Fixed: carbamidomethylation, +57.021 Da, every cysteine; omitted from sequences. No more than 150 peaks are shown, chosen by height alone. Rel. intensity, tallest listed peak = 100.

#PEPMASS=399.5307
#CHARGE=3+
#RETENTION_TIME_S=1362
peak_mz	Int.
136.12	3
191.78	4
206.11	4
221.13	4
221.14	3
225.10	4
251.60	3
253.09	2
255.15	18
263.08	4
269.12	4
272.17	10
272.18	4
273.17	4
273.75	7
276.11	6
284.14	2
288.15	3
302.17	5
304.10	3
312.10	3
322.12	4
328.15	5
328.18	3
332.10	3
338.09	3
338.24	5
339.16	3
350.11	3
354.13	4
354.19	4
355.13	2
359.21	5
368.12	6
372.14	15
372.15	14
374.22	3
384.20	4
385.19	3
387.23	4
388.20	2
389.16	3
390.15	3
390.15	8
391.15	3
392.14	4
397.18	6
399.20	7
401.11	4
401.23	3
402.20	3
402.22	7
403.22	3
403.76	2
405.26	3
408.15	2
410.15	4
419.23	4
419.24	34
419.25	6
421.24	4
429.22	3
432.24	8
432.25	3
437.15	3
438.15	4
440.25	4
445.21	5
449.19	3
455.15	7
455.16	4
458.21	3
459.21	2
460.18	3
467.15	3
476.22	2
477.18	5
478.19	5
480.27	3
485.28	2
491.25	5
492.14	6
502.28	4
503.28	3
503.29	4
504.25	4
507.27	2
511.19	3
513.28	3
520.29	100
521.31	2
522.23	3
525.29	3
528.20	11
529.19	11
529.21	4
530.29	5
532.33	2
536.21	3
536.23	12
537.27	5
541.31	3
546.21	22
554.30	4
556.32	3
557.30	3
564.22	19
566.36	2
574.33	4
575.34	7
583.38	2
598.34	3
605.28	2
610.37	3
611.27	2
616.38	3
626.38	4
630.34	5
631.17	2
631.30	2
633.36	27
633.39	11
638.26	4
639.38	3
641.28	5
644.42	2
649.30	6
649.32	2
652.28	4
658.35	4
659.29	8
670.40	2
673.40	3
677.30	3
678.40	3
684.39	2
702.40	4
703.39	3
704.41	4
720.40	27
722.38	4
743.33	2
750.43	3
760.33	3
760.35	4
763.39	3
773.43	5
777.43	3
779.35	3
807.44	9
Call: HDHSSLTFPR
Certainty: 0.99
Modified residues: none | Formula: C52H77N17O16 | Intensity explained: 42% | Order not shown by the fragments: H1-D2, P9-R10
Marked peaks:
* 225.10 = a2
* 253.09 = b2
* 255.15 = y2-NH3
* 272.17 = y2
* 273.17 = y2 13C
* 288.15 = SSL internal
* 302.17 = SLT internal
* 372.14 = b3-H2O
* 390.15 = b3
* 401.23 = y3-H2O
* 402.22 = y3-NH3
* 403.22 = y3-NH3 13C
* 419.24 = y3
* 449.19 = a4
* 477.18 = b4
* 502.28 = y4-H2O
* 520.29 = y4
* 546.21 = b5-H2O
* 564.22 = b5
* 633.36 = y5
* 659.29 = b6-H2O
* 677.30 = b6
* 702.40 = y6-H2O
* 703.39 = y6-NH3
* 720.40 = y6
* 760.33 = b7-H2O
* 807.44 = y7

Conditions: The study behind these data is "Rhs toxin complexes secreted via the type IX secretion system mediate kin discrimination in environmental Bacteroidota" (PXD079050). The sample material stems from Chryseobacterium nematophagum. Sample details: material: culture supernatant (secreted proteins); genotype: wild type; time: overnight culture; extract: TCA precipitation. Enzyme used for proteolysis: trypsin. Tandem mass spectra were obtained on timsTOF HT.